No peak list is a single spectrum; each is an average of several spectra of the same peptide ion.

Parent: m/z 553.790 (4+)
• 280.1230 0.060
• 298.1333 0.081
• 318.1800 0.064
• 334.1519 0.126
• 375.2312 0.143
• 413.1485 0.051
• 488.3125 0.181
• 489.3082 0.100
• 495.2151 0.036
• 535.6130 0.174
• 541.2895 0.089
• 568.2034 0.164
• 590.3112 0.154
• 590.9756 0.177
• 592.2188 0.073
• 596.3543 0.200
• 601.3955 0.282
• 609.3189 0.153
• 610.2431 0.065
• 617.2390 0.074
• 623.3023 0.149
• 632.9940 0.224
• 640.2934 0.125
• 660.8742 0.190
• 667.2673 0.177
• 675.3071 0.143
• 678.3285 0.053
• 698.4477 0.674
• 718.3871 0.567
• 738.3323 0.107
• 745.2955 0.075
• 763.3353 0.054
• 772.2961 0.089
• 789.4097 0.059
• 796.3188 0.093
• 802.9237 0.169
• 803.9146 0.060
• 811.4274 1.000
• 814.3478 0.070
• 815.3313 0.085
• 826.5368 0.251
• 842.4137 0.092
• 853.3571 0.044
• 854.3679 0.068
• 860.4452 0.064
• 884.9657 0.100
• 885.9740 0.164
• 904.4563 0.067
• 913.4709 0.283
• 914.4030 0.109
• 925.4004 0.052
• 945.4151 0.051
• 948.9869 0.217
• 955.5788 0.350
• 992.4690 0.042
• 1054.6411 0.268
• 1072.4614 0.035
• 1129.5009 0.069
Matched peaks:
* 298.1333 = b3-H2O
* 334.1519 = FW internal
* 375.2312 = y3
* 488.3125 = y4
* 489.3082 = y4 13C
* 495.2151 = EHVE internal
* 541.2895 = y13+++
* 568.2034 = WDEH internal
* 590.3112 = y14+++
* 596.3543 = y10++
* 601.3955 = y5
* 609.3189 = y15+++
* 632.9940 = y16+++
* 660.8742 = y11++
* 698.4477 = y6
* 718.3871 = y12++
* 802.9237 = y13-NH3++
* 811.4274 = y13++
* 826.5368 = y7
* 884.9657 = y14++
* 904.4563 = y15-H2O++
* 913.4709 = y15++
* 948.9869 = y16++
* 955.5788 = y8
* 1054.6411 = y9
Peptide candidates:
  ESVAGFWDEHVEKPIISIR (confidence 99%)
Modifications: none | Theoretical neutral mass: 2211.1324 Da | Backbone bonds with an ion: 14 of 18 | Order not fixed by the main ion series: E1-V3, S17-R19

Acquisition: Source species: Zea mays. The experiment used CID for fragmentation.